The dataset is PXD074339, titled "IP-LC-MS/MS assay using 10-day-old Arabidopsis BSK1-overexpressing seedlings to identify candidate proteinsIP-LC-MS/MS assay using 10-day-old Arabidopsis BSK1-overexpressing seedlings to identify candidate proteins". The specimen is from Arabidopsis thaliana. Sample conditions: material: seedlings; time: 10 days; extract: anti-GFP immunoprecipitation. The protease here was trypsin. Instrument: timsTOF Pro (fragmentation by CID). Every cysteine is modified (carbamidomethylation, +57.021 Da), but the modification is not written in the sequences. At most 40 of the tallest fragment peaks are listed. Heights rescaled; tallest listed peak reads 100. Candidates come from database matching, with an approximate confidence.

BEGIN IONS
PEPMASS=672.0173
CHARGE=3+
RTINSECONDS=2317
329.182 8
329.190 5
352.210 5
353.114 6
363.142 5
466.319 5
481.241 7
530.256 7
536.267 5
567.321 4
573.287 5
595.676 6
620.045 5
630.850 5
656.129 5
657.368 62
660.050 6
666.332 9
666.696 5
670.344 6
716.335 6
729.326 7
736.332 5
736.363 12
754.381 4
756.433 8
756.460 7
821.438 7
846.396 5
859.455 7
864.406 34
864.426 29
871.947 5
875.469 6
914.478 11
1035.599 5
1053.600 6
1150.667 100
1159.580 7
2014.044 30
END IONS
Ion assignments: 329.182 is y7 2+ | 481.241 is b8 2+ | 567.321 is y12-NH3 2+ | 573.287 is b5 | 630.850 is y13-H2O 2+ | 657.368 is y7 | 666.332 is p-NH3 3+ | 670.344 is b12-H2O 2+ | 736.332 is b6 | 756.433 is y8 | 846.396 is b7-H2O | 864.406 is b7 | 1035.599 is y11-H2O | 1053.600 is y11 | 1150.667 is y12 | 1159.580 is b10
Suggested sequence: KCGINYQPPTVVPGGDLAK
Match confidence: 90%
Modifications: only the fixed ones; Chemical formula: C89H144N24O27S; Monoisotopic mass: 2013.0353 Da; Precursor error: -2.6 ppm; Matched intensity: 59%; Backbone bonds with an ion: 7 of 18; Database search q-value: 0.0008; Observed mass: 2013.030 Da